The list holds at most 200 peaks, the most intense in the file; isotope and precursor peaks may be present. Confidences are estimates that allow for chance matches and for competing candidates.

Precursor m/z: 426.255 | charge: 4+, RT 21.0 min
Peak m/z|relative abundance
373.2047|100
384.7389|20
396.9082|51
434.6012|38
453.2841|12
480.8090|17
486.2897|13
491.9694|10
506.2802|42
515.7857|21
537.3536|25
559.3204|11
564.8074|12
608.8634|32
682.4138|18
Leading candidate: DLK(+57.02)EHVIKPVIPEK
Confidence: less likely
Also possible: DLKEHVIK(+57.02)PVIPEK - less likely; DLKE(+57.02)HVIKPVIPEK - less likely
Too few site-determining ions to place the modification firmly.
Fragment annotation for the first candidate: 373.2047 y(3), 608.8634 b(10)++, 682.4138 y(6), 486.2897 y(4), 559.3204 b(9)++, 491.9694 y(12)+++

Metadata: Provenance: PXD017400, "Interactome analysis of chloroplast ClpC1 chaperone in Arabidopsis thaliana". Species sampled: Arabidopsis thaliana. Sample details: material: rosette leaf, StrepTactin affinity eluate. Cleavage enzyme: trypsin. Instrument = Q Exactive.